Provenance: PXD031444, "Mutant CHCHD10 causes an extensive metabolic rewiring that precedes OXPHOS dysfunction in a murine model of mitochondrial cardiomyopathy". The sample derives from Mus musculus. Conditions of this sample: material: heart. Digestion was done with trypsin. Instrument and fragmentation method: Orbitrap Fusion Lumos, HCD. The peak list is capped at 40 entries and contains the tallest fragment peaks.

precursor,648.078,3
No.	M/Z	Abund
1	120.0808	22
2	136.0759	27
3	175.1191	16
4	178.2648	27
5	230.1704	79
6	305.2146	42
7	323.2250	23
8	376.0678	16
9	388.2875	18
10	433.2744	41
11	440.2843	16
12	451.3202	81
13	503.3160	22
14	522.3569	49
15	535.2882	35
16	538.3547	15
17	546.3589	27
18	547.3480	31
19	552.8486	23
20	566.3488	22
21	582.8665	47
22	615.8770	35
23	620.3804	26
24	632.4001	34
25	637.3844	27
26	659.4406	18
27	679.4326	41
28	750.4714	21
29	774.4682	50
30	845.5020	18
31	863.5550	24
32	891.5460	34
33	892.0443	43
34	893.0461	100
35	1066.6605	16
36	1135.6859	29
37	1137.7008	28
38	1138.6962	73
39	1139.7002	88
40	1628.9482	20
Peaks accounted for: 451.3202 is y1 | 582.8665 is b5^2 | 305.2146 is intact tag | 679.4326 is y3 | 632.4001 is b6^2 | 547.3480 is b4^2 | 566.3488 is y2
Match: (tmtpro)-K(tmtpro)VQEAVLDK(tmtpro)
Est. probability: 99%
Close rivals: none found
Molecular formula: C69[13C]21H155N15[15N]6O24
Bond coverage: 5 of 8
From protein: Golgi phosphoprotein 3 (Golph3, Q9CRA5)
Species: Mus musculus
Measured neutral mass: 1941.212 Da